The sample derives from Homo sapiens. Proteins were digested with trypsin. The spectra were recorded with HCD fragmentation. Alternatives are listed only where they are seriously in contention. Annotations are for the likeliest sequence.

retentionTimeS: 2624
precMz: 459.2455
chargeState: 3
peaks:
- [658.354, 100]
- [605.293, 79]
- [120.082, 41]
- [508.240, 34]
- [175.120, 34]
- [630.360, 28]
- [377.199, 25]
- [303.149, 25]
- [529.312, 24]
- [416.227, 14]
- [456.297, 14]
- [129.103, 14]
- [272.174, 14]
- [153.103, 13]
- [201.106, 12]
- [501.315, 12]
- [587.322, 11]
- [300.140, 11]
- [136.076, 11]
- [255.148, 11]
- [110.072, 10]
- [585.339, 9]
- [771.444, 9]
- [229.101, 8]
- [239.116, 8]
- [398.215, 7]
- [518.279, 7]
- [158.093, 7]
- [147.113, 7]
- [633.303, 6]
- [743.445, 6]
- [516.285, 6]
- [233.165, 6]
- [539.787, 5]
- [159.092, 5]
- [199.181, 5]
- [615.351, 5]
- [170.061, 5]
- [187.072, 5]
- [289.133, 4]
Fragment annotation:
| m/z | ion |
|---|---|
| 175.120 | y1 +R |
| 377.199 | y3 +AM |
| 508.240 | y4 +M |
| 605.293 | y5 +P |
| 303.149 | y5^2 |
| 416.227 | b4 |
| 529.312 | b5 +L |
| 658.354 | b6 +E |
| 771.444 | b7 +L |
| 158.093 | y1-NH3 |
| 289.133 | y2-NH3 |
| 398.215 | b4-H2O |
| 501.315 | a5 |
| 630.360 | a6 |
| 743.445 | a7 |
| 201.106 | internal PM-CO |
| 229.101 | internal PM |
| 300.140 | internal PMA |
Interpretation: RATSLELPMAMR
Confidence in the match: 99%
Formula: C57H102N18O17S2
Theoretical neutral mass: 1374.7112 Da
Bonds covered: 7 of 11
Observed mass: 1374.715 Da